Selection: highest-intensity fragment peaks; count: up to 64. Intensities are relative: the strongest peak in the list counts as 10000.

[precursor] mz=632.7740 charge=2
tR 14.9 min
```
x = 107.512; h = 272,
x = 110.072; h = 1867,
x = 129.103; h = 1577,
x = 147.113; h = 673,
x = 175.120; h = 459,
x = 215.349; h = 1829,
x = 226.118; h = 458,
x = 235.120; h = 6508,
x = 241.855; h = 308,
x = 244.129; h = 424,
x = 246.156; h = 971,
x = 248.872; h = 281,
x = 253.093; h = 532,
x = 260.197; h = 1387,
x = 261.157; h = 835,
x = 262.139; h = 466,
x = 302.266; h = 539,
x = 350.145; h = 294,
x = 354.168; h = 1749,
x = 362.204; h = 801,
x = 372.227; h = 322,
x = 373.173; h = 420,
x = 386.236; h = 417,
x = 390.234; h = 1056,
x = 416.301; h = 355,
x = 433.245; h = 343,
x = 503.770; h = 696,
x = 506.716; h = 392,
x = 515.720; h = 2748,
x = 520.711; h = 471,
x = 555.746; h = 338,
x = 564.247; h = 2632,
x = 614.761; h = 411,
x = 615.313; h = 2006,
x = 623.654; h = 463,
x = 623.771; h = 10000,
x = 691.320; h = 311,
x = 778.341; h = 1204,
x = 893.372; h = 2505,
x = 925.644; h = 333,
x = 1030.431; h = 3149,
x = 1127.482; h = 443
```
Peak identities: imm H (110.072), y1 (175.120), b2 (235.120), int. HD (253.093), int. PHD (350.145), b3-H2O (354.168), y12-H2O 2+ (506.716), y12 2+ (515.720), y13 2+ (564.247), prec-H2O 2+ (623.771), y9 (691.320), y10 (778.341), y11 (893.372), y12 (1030.431), y13 (1127.482)
Putative peptide: HPHDSSGGGGGSGR
Confidence in the match: 0.90
Modifications: none
Theoretical neutral mass: 1263.5341 Da
Bonds covered: 6 of 13
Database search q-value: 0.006
Taxon: Ectocarpus siliculosus
Observed mass: 1263.533 Da

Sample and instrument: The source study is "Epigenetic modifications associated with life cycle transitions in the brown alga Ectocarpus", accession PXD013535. In terms of species, the sample is from Ectocarpus siliculosus. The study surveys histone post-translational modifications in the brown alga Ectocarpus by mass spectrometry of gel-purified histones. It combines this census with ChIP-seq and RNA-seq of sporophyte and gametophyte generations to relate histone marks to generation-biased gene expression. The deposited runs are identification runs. Recorded for this sample: strain: Ec32; material: histones from isolated nuclei; extract: acid-extracted histones, SDS-PAGE gel band, protease digest. The enzyme used for digestion was trypsin. Fragmentation: HCD; instrument: Q Exactive HF-X.